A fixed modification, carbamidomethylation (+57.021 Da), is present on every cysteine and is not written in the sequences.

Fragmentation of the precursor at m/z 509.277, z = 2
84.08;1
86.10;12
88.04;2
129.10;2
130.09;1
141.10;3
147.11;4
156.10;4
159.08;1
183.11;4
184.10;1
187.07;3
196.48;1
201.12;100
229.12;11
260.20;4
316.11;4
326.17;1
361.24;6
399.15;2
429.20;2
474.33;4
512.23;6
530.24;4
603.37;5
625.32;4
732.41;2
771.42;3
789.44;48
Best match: DIGEELTIK [0.99]
Modifications: none; Chemical formula: C44H76N10O17; Share of listed intensity explained: 88%; Bond coverage: 7 of 8; Organism: Sordaria macrospora; Observed mass: 1016.539 Da
Annotation:
84.08	imm. K-NH3
86.10	imm. L/I
88.04	a1
129.10	y1-H2O
130.09	y1-NH3
147.11	y1
159.08	internal GE-CO
187.07	internal GE
201.12	a2
229.12	b2
260.20	y2
316.11	internal GEE
361.24	y3
429.20	internal IGEE
474.33	y4
603.37	y5
732.41	y6
771.42	y7-H2O
789.44	y7

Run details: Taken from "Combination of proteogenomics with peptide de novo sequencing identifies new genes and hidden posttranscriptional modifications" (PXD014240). This sample is of Sordaria macrospora origin. Sample conditions: strain: R19027 (wild type); genotype: wild type; genome: PRJNA391581; material: mycelium; time: 7 days; medium: BMM liquid medium; method: trypsin digestion, pH 8. Protease used: trypsin.